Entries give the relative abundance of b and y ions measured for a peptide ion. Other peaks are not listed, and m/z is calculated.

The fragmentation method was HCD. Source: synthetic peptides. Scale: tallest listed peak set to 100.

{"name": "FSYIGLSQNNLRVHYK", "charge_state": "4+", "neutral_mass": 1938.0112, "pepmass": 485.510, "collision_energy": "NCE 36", "mz_array": [147.113,235.108,310.176,398.171,447.235,465.269,522.291,546.303,568.277,586.320,629.836,702.405,714.889,771.431,815.489,929.532,1043.574], "intensity_array": [54,24,85,12,21,5,53,13,15,32,100,18,27,6,12,14,40], "ion": ["y1","b2","y2","b3","y3","y7^2","y8^2","y4","b5","y9^2","y10^2","y5","y12^2","y13^2","y6","y7","y8"]}

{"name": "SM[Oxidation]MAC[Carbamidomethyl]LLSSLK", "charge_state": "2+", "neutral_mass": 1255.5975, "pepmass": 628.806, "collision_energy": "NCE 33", "mz_array": [147.113,235.075,260.197,347.229,366.115,410.733,434.261,437.152,511.772,547.345,585.290,660.429,710.267,820.460,891.497,1022.537], "intensity_array": [20,100,8,13,25,1,34,6,1,19,5,15,2,47,56,80], "ion": ["y1","b2","y2","y3","b3","y7^2","y4","b4","y9^2","y5","y10^2","y6","b6","y7","y8","y9"]}

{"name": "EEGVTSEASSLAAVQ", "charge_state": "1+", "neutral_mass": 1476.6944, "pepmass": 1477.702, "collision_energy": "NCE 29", "mz_array": [147.076,246.145,259.092,316.114,415.182,516.230,603.262,732.305,746.404,803.342,890.374,977.406,1090.490,1161.527,1232.564,1331.633], "intensity_array": [14,25,11,13,25,28,26,44,14,100,61,33,46,100,92,41], "ion": ["y1","y2","b2","b3","b4","b5","b6","b7","y8","b8","b9","b10","b11","b12","b13","b14"]}

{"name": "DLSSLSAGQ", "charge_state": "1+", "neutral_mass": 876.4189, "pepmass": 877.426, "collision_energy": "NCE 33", "mz_array": [147.076,204.098,229.118,275.135,316.150,362.167,403.182,475.251,516.266,562.283,603.298,674.336,731.357], "intensity_array": [88,100,72,32,52,56,29,25,18,6,20,7,18], "ion": ["y1","y2","b2","y3","b3","y4","b4","y5","b5","y6","b6","b7","b8"]}

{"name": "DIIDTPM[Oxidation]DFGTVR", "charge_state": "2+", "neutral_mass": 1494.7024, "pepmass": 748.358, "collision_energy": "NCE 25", "mz_array": [175.119,229.118,274.187,342.202,375.235,432.257,457.229,469.724,520.247,558.277,577.761,579.325,634.303,690.845,694.352,802.365,841.387,917.392,938.440,1039.488,1064.460,1154.515,1267.599,1321.598], "intensity_array": [4,60,2,16,2,9,13,37,23,26,1,7,26,1,4,1,4,1,100,30,1,63,14,1], "ion": ["y1","b2","y2","b3","y3","y4","b4","y8^2","y9^2","b5","y10^2","y5","y11^2","y12^2","y6","b7","y7","b8","y8","y9","b9","y10","y11","b12"]}

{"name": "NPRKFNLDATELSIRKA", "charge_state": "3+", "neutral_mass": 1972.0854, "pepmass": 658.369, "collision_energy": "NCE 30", "mz_array": [212.103,218.150,344.229,368.204,374.251,379.209,408.751,435.751,459.274,487.335,493.264,494.793,528.783,574.367,579.307,643.367,643.828,665.870,687.451,700.370,743.886,757.410,816.494,878.479,917.541,985.521,988.579,1056.558,1103.605], "intensity_array": [7,11,10,6,15,6,8,19,20,18,74,23,35,100,27,12,43,6,85,20,7,14,62,10,63,17,42,9,30], "ion": ["b2","y2","y6^2","b3","y3","b6^2","y7^2","b7^2","y8^2","y4","b8^2","y9^2","b9^2","y5","b10^2","b5","b11^2","y12^2","y6","b12^2","b13^2","b6","y7","b15^2","y8","b8","y9","b9","y10"]}

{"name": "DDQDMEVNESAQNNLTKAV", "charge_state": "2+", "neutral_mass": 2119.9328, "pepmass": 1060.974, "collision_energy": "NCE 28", "mz_array": [231.061,317.218,359.120,418.266,474.147,531.350,605.187,645.393,734.230,759.436,833.298,887.495,945.947,947.341,958.532,1045.564,1076.384,1174.606,1288.649,1387.718,1516.760], "intensity_array": [17,54,41,51,100,21,42,20,81,37,40,23,8,7,37,66,22,32,83,40,11], "ion": ["b2","y3","b3","y4","b4","y5","b5","y6","b6","y7","b7","y8","y17^2","b8","y9","y10","b9","y11","y12","y13","y14"]}